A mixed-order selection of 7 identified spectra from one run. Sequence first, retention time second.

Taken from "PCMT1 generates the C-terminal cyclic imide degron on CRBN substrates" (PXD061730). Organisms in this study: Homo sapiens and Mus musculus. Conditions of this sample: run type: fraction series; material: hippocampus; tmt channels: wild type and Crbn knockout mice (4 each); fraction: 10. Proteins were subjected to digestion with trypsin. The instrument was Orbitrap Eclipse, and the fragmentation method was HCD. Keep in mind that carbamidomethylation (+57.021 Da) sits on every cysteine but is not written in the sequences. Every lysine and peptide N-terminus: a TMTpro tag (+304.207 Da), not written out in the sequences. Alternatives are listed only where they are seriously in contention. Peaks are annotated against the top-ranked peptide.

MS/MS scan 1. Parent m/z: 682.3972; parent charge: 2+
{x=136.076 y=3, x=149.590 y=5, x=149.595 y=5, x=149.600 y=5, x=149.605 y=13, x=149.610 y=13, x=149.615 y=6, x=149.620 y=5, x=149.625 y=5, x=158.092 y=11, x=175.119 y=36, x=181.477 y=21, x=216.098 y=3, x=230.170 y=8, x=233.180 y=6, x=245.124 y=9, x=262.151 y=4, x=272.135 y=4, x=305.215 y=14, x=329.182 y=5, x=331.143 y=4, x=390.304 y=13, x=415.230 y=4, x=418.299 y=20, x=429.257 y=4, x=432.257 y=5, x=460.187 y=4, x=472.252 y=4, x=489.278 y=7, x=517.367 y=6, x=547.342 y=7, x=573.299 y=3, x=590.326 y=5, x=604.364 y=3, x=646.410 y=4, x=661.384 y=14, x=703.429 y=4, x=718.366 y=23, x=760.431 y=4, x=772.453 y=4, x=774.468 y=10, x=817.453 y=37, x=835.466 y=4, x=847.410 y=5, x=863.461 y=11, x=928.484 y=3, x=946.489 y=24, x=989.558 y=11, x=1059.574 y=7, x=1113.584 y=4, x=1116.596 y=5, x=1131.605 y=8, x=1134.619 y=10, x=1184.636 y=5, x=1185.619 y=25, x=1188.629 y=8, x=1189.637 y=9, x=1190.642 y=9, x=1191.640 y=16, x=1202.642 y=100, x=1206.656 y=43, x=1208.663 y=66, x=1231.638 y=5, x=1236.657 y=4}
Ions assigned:
175.119 y(1) +R
262.151 y(2) +S
432.257 y(4) +GL
489.278 y(5) +G
590.326 y(6) +T
760.431 y(8) +GL
817.453 y(9) +G
946.489 y(10) +E
418.299 b(1) +L
547.342 b(2) +E
604.364 b(3) +G
661.384 b(4) +G
774.468 b(5) +L
989.558 b(8) +TGG
158.092 y(1)-NH3
245.124 y(2)-NH3
415.230 y(4)-NH3
472.252 y(5)-NH3
573.299 y(6)-NH3
928.484 y(10)-H2O
390.304 a(1)
216.098 int TGG
329.182 int GGLT
305.215 tag ion
Putative IDs: {"LEGGLTGGLSR": "99%"}
Likely interfering peptide: LVEGCLVGGR, charge 2, m/z 682.39; its peaks: b(2) 517.367, b(3) 646.410, b(4) 703.429, y(7) 718.366, y(8) 847.410, b(5) 863.461
Eluted at 96.2 min

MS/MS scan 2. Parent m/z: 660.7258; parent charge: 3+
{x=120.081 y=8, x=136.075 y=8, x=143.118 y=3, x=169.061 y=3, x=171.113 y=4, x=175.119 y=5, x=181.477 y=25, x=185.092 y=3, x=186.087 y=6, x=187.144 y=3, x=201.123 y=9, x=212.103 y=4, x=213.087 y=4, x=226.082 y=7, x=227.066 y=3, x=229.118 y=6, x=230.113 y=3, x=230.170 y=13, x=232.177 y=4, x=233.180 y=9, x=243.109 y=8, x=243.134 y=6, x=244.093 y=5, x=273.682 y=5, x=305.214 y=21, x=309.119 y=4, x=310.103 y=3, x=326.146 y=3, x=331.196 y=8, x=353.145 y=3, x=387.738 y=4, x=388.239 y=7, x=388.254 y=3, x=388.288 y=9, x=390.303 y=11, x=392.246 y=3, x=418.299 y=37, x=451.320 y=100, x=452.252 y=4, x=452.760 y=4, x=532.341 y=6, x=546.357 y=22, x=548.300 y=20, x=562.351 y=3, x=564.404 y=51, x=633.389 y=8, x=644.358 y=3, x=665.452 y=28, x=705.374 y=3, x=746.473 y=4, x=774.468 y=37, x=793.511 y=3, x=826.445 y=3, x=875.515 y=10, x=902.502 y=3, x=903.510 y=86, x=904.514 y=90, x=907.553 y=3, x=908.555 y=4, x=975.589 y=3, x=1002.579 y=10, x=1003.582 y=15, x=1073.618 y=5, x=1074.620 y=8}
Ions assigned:
451.320 y(1) +K
564.404 y(2) +L
665.452 y(3) +T
793.511 y(4) +Q
907.553 y(5) +N
418.299 b(1) +L
546.357 b(2) +Q
774.468 b(4) +DL
903.510 b(5) +E
1002.579 b(6) +V
1073.618 b(7) +A
388.254 y(4)-H2O^2
644.358 b(3)-NH3
390.303 a(1)
633.389 a(3)
746.473 a(4)
875.515 a(5)
143.118 int VA-CO
171.113 int VA
186.087 int AN
201.123 int DL-CO
212.103 int QT-H2O
229.118 int DL
230.113 int QT
243.109 int NQ
243.134 int LE
244.093 int QD
305.214 tag ion
904.514 b(5)+i
908.555 y(5)+i
Putative IDs: {"LQDLEVANQTLK": "99%"}
Eluted at 122.1 min

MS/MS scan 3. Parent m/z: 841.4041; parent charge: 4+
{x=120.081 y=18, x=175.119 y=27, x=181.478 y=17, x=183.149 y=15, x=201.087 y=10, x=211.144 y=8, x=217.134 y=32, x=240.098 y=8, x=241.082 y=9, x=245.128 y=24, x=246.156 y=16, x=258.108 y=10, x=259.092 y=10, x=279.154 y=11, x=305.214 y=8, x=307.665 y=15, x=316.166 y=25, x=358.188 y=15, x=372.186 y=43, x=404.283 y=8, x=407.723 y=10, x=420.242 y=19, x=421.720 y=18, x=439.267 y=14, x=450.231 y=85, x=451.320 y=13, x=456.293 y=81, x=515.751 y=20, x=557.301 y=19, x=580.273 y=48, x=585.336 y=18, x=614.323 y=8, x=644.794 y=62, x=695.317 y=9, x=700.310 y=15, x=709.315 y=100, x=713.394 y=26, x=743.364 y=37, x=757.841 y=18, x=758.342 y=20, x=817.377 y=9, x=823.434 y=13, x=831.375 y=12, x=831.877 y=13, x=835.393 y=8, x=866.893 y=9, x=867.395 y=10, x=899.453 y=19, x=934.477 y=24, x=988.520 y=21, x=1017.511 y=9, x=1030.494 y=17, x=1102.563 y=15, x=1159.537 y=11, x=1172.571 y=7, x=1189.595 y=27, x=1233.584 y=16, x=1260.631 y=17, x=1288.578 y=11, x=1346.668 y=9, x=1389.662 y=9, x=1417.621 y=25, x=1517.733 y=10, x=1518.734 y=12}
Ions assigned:
175.119 y(1) +R
246.156 y(2) +A
456.293 y(4) +PI
585.336 y(5) +E
713.394 y(6) +Q
988.520 y(8) +FQ
1102.563 y(9) +N
1189.595 y(10) +S
1260.631 y(11) +A
1517.733 y(14) +GAE
420.242 b(1) +D
557.301 b(2) +H
279.154 b(2)^2
614.323 b(3) +G
307.665 b(3)^2
743.364 b(4) +E
372.186 b(4)^2
421.720 b(5)^2 +V
899.453 b(6) +G
450.231 b(6)^2
1030.494 b(7) +M
515.751 b(7)^2
1159.537 b(8) +E
580.273 b(8)^2
1288.578 b(9) +E
644.794 b(9)^2
1417.621 b(10) +E
709.315 b(10)^2
757.841 b(11)^2 +P
831.375 b(12)^2 +F
866.893 b(13)^2 +A
439.267 y(4)-NH3
823.434 y(7)-H2O
1172.571 y(10)-NH3
700.310 b(10)-H2O^2
183.149 int PI-CO
201.087 int AE
211.144 int PI
217.134 int PF-CO
240.098 int QE-H2O
241.082 int EE-H2O
245.128 int PF
258.108 int QE
259.092 int EE
316.166 int PFA
120.081 Imm-F
305.214 tag ion
758.342 b(11)^2+i
831.877 b(12)^2+i
867.395 b(13)^2+i
1518.734 y(14)+i
Putative IDs: {"DHGEVGMEEEPFALGAEASNFQQEPIAR": "99%"}
Likely interfering peptide: LDETGNLMISEGHFASETIR, charge 3, m/z 842.09; its peaks: b(6) 934.477, y(9) 1017.511, y(11) 1233.584, y(12) 1346.668
Eluted at 126.7 min

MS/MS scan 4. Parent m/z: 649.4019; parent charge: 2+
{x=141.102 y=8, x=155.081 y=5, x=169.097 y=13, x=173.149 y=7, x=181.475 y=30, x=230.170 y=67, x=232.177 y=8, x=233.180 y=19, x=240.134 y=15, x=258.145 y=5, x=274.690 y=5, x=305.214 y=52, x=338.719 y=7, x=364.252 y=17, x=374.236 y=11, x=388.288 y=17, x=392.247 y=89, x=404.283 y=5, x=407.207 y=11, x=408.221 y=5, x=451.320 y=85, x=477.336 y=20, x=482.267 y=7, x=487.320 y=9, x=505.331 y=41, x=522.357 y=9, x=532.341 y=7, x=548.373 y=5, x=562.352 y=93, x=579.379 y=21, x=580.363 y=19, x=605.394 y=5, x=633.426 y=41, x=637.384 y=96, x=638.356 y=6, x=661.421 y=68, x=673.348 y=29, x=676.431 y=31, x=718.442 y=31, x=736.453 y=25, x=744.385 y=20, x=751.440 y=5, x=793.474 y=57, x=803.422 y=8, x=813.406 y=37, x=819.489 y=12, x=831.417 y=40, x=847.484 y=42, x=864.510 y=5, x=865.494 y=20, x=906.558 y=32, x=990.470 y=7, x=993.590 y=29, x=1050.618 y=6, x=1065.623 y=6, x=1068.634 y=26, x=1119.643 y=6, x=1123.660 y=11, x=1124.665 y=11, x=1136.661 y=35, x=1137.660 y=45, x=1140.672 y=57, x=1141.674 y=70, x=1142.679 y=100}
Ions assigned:
451.320 y(1) +K
580.363 y(2) +E
637.384 y(3) +G
736.453 y(4) +V
793.474 y(5) +G
906.558 y(6) +L
392.247 b(1) +S
505.331 b(2) +L
562.352 b(3) +G
661.421 b(4) +V
718.442 b(5) +G
847.484 b(6) +E
487.320 b(2)-H2O
364.252 a(1)
477.336 a(2)
633.426 a(4)
819.489 a(6)
305.214 tag ion
Putative IDs: {"SLGVGEK": "99%"}
Eluted at 81.5 min

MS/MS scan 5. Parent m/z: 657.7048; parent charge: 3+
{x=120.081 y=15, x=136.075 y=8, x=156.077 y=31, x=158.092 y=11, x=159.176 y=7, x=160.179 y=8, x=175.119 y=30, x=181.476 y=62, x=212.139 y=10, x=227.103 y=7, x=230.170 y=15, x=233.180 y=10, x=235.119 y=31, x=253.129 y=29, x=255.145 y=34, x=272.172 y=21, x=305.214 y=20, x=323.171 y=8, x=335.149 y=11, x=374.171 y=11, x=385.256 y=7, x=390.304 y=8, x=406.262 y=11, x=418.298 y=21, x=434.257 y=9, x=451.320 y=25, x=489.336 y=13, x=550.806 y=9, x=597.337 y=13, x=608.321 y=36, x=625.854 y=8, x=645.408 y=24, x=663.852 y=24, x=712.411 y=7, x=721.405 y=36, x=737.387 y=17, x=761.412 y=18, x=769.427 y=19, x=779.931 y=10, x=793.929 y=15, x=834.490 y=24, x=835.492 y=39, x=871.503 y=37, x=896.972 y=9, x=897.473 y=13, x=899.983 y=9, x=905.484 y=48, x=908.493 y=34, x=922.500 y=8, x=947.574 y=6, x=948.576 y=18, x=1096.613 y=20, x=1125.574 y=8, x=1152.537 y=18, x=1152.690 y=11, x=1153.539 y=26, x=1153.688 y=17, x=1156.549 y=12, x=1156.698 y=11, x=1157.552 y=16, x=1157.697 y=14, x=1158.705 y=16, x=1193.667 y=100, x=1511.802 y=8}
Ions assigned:
175.119 y(1) +R
272.172 y(2) +P
385.256 y(3) +L
645.408 y(5) +FL
871.503 y(7) +PE
1096.613 y(9) +PQ
1193.667 y(10) +P
597.337 y(10)^2
769.427 y(13)^2 +STR
434.257 b(1) +E
550.806 b(7)^2
663.852 b(9)^2 +PE
737.387 b(10)^2 +F
793.929 b(11)^2 +L
158.092 y(1)-NH3
255.145 y(2)-NH3
761.412 b(4)-NH3
406.262 a(1)
323.171 int PPQ
374.171 int PEF
120.081 Imm-F
305.214 tag ion
Putative IDs: {"ESTRPPQPEFLLPR": "99%"}
Eluted at 111.9 min

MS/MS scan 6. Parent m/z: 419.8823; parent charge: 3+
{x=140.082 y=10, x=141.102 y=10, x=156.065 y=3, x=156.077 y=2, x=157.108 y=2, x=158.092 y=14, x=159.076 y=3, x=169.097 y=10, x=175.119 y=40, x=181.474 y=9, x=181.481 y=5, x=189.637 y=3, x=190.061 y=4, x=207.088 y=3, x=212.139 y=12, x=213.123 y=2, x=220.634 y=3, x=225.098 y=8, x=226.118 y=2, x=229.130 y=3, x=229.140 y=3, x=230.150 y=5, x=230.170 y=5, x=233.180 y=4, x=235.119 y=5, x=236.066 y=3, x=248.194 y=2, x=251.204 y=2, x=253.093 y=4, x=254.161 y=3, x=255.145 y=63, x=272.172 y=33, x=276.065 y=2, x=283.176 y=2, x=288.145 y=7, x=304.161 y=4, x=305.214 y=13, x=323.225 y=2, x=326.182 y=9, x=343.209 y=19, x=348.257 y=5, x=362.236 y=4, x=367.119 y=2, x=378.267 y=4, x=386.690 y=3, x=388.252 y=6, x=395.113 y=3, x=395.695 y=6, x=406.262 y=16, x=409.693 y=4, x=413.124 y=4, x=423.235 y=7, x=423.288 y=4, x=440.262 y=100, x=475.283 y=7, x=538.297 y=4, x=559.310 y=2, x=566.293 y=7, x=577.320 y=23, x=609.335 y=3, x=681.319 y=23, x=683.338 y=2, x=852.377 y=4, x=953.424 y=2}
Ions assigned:
175.119 y(1) +R
272.172 y(2) +P
343.209 y(3) +A
440.262 y(4) +P
220.634 y(4)^2
577.320 y(5) +H
852.377 y(7) +CD
406.262 b(1) +T
566.293 b(2) +C
681.319 b(3) +D
409.693 b(4)^2 +H
157.108 y(1)-H2O
158.092 y(1)-NH3
254.161 y(2)-H2O
255.145 y(2)-NH3
326.182 y(3)-NH3
423.235 y(4)-NH3
378.267 a(1)
538.297 a(2)
141.102 int PA-CO
169.097 int PA
225.098 int DH-CO
235.119 int HP
253.093 int DH
276.065 int CD
413.124 int CDH
305.214 tag ion
Putative IDs: {"TCDHPAPR": "99%"}
Eluted at 33.0 min

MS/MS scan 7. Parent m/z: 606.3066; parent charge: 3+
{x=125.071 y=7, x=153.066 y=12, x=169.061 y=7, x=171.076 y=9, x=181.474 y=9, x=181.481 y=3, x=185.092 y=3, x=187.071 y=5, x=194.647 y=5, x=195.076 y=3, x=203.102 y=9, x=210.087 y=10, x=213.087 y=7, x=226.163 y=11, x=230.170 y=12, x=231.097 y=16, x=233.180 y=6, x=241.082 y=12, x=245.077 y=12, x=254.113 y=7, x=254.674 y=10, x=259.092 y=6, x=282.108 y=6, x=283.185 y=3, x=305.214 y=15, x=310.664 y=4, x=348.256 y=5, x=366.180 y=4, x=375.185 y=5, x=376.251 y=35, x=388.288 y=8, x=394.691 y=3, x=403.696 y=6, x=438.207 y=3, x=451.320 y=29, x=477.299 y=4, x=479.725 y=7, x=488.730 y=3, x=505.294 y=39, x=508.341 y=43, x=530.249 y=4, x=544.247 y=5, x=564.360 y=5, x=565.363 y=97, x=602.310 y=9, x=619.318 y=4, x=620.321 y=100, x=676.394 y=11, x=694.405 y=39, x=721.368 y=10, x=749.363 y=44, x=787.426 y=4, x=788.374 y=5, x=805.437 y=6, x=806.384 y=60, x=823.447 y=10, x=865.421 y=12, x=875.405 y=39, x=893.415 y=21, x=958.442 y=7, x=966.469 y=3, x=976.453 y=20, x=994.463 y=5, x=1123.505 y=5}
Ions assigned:
451.320 y(1) +K
226.163 y(1)^2
508.341 y(2) +G
254.674 y(2)^2
565.363 y(3) +G
283.185 y(3)^2
694.405 y(4) +E
823.447 y(5) +E
376.251 b(1) +A
505.294 b(2) +E
620.321 b(3) +D
749.363 b(4) +E
806.384 b(5) +G
893.415 b(6) +S
994.463 b(7) +T
1123.505 b(8) +E
676.394 y(4)-H2O
805.437 y(5)-H2O
602.310 b(3)-H2O
788.374 b(5)-H2O
875.405 b(6)-H2O
976.453 b(7)-H2O
348.256 a(1)
477.299 a(2)
721.368 a(4)
865.421 a(6)
966.469 a(7)
169.061 int EG-H2O
187.071 int EG
203.102 int TE-CO
213.087 int TE-H2O
231.097 int TE
241.082 int EE-H2O
245.077 int ED
259.092 int EE
305.214 tag ion
Putative IDs: {"AEDEGSTEEGGK": "99%"}
Eluted at 57.2 min